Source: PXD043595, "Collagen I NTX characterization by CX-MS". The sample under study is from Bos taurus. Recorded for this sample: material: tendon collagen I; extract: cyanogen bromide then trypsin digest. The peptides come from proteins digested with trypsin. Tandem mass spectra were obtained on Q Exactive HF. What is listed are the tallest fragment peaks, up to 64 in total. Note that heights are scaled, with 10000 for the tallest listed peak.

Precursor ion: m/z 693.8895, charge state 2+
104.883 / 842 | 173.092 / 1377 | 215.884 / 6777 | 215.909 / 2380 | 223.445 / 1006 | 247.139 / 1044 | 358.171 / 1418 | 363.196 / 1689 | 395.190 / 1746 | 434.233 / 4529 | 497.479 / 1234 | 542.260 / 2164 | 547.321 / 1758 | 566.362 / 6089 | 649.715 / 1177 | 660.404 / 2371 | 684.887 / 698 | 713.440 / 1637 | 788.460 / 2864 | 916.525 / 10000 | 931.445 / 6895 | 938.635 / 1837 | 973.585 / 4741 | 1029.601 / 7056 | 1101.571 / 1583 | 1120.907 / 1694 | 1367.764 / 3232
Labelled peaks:
| m/z | ion |
|---|---|
| 363.196 | y3 +STR |
| 434.233 | y4 +A |
| 547.321 | y5 +L |
| 660.404 | y6 +L |
| 788.460 | y7 +Q |
| 916.525 | y8 +Q |
| 1029.601 | y9 +I |
| 173.092 | b2 +TA |
| 358.171 | b4 +GQ |
| 684.887 | precursor-H2O 2+ |
Possible peptides: {"TAGQIQQLLASTR": 0.99}
Calculated monoisotopic mass: 1385.7627 Da; Bonds covered: 8 of 12; Source protein: Collagen alpha-3(VI) chain (COL6A3, E1BB91); Location: 1411-1423; Stretches of unproven order: T1-A2, G3-Q4, S11-R13